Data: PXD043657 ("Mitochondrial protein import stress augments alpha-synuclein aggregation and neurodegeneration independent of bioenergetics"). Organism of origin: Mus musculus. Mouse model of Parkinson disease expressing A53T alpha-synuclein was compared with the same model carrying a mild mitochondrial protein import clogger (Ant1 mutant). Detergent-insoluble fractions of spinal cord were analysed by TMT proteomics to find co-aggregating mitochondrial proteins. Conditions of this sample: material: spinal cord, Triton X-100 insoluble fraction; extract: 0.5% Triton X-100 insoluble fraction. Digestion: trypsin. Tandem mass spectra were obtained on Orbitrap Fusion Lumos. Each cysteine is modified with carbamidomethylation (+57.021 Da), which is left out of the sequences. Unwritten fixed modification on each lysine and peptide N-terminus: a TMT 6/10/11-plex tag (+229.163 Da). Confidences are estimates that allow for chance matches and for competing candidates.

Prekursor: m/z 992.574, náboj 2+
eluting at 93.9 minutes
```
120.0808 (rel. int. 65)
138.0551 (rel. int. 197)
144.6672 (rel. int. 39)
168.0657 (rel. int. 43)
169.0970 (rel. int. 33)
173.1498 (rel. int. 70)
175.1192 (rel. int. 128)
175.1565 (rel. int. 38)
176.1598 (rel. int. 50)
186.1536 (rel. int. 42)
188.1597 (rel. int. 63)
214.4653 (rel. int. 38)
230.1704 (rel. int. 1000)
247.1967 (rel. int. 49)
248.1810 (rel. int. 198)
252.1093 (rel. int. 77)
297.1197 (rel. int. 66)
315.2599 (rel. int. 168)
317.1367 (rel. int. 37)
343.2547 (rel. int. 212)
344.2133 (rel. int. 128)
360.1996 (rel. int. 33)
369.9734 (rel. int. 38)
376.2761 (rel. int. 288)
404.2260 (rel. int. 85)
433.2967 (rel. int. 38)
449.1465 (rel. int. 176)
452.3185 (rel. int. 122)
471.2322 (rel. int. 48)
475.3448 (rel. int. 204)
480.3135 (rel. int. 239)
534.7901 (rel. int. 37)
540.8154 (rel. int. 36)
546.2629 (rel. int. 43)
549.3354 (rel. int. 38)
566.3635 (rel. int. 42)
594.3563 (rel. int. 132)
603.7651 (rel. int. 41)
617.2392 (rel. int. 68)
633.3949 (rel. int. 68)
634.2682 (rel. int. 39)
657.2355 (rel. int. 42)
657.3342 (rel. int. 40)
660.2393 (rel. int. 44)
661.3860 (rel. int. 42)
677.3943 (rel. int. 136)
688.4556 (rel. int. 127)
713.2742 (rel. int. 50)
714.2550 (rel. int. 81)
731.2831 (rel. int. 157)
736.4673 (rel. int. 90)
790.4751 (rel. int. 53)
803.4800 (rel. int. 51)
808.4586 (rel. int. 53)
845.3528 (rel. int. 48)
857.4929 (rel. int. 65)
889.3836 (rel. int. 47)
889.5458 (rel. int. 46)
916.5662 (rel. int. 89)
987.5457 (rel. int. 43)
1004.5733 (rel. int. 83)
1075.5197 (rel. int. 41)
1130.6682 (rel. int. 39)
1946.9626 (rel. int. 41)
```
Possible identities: {"LHNM(ox)IVDLDNVVK": "confident"}
Chemical formula: C82[13C]8H152N20[15N]2O25S; Calculated mass: 1983.1229 Da; Matched intensity: 51%; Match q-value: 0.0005; Precursor neutral mass: 1983.133 Da; Stretches of unproven order: M4-I5, V6-D7, N10-V11
Peak assignments: intact tag (230.1704) | a1 (315.2599) | b1 (343.2547) | y1 (376.2761) | a2 (452.3185) | y2 (475.3448) | b2 (480.3135) | b7++ (534.7901) | a3 (566.3635) | b3 (594.3563) | b4-CH4SO (677.3943) | y4 (688.4556) | b5-CH4SO (790.4751) | y5 (803.4800) | b6-CH4SO (889.5458) | y6 (916.5662) | b7-CH4SO (1004.5733) | y8 (1130.6682)